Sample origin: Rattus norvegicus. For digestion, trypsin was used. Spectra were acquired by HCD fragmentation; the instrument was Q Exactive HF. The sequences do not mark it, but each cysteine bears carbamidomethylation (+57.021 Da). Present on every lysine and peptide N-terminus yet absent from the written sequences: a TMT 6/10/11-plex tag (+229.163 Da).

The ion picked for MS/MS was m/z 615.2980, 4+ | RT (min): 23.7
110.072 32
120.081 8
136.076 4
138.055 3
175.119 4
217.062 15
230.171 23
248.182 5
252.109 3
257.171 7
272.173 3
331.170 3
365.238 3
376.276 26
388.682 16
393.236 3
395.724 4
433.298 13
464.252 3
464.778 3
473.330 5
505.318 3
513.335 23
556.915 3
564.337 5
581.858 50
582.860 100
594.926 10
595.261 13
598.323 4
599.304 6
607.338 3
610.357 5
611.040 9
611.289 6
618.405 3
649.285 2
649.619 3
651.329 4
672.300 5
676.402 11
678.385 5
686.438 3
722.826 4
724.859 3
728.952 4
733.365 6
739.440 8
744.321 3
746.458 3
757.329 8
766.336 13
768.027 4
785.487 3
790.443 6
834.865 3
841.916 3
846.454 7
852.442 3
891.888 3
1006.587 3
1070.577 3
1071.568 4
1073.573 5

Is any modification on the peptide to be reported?
No, none.

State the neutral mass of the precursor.
2457.163 Da. Working: subtract the proton mass 1.00728 from the m/z, then multiply by 4.

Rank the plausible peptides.
CRDDSFFGETSHNYHK [0.99]

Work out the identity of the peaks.
H immonium (110.07); y1 (376.28); whole tag (230.17); y2 (513.34); b4++ (388.68); b11++ (766.34); b13+++ 13C (595.26); y3 (676.40); b13+++ (594.93); prec-NH3++++ (611.04); F immonium (120.08); b11-H2O++ (757.33); y2++ (257.17); prec-NH3++++ 13C (611.29); y4 (790.44); b9++ (672.30); b10++ (722.83); y4++ (395.72); y9++ (651.33); Y immonium (136.08); b14+++ 13C (649.62); y12++ (841.92); y5++ (464.25); b12+++ (556.92); b3++ (331.17); b13++ (891.89); b12++ (834.87); y10++ (724.86); b14+++ (649.29)

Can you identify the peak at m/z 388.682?
What appears at m/z 388.682 is b4++, namely the first 4 residues (CRDD), charge 2+.

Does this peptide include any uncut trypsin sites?
Cleavage was missed after R2, for a total of 1.

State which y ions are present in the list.
y1, y2, y3, y4, y5, y9, y10 and y12.

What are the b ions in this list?
b3, b4, b9, b10, b11, b12, b13 and b14.